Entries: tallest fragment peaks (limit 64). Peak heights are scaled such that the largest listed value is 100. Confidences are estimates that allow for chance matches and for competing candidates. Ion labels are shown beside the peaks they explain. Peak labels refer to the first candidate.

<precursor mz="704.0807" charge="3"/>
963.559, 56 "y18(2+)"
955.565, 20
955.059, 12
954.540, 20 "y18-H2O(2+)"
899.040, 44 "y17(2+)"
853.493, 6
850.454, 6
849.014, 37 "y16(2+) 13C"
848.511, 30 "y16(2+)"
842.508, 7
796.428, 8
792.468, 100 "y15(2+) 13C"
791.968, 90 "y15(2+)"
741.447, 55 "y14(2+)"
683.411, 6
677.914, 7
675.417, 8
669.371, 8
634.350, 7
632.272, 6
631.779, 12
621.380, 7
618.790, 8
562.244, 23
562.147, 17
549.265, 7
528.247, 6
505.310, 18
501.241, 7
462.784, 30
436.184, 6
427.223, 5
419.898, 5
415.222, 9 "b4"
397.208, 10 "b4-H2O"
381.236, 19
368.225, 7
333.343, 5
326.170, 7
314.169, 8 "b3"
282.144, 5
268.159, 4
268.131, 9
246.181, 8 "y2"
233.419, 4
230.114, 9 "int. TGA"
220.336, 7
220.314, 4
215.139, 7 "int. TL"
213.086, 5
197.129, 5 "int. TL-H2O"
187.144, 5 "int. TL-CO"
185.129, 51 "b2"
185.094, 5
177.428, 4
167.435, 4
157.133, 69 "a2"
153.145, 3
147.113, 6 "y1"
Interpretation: ALETLTGALFQ(deam)RPPLIAAVK [90%]
Chemical formula: C98H164N24O27
Calculated monoisotopic mass: 2109.2198 Da
Error: +0.2 ppm
Matched intensity: 64%
Source protein: H/ACA ribonucleoprotein complex subunit DKC1 (DKC1, O60832)
Precursor neutral mass: 2109.220 Da

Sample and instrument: The sample was obtained from Homo sapiens. Sample conditions: strain: NB4; material: cells; medium: RPMI-1640; method: label-free nanoLC-MS/MS, Q Exactive, Top10 HCD. Protein cleavage by trypsin. Precursor fragmentation: HCD.